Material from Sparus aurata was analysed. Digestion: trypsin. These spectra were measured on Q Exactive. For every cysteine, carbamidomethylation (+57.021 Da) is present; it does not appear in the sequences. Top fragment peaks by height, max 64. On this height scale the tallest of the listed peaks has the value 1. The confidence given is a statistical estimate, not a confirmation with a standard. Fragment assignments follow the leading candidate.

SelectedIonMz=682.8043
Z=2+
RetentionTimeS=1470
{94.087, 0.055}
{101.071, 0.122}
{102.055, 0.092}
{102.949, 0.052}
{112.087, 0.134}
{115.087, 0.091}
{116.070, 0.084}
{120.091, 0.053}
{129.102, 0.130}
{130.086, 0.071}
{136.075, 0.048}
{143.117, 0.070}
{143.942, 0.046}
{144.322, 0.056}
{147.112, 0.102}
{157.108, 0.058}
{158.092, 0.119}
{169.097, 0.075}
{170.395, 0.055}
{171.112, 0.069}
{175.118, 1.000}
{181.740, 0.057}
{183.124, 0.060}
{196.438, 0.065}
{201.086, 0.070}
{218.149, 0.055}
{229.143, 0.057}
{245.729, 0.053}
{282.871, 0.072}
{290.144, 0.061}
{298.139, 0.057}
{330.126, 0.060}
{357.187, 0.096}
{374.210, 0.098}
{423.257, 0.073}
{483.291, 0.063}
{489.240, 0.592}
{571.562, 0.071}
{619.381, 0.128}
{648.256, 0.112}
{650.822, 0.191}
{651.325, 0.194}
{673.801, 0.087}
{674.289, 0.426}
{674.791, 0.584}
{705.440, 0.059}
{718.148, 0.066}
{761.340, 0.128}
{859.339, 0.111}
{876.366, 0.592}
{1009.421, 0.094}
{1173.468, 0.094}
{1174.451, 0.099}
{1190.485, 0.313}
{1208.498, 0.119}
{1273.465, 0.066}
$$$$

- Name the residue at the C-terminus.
  Residue: arginine (R).

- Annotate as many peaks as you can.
  101.071 -> imm(Q); 102.055 -> imm(E); 112.087 -> imm(R-NH3); 157.108 -> y1-H2O; 158.092 -> y1-NH3; 175.118 -> y1; 201.086 -> AE internal; 290.144 -> y2; 357.187 -> b3; 489.240 -> y4; 648.256 -> b5; 673.801 -> prec-H2O 2+; 674.289 -> prec-NH3 2+; 674.791 -> prec-NH3 2+ 13C; 761.340 -> b6; 859.339 -> b7-NH3; 876.366 -> b7; 1173.468 -> b10-NH3; 1190.485 -> b10; 1208.498 -> y10

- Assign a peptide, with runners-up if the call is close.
  RAECMLDQADR
Chance of being right: 0.99
Next best: nothing close

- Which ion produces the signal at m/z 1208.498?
  The identity of the m/z 1208.498 peak is y10: the last 10 residues (AECMLDQADR), charge 1+.

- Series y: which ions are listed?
  y1, y2, y4 and y10.

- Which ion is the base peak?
  The peak at m/z 175.118 is assigned to y1, which represents the last residue (R), charge 1+.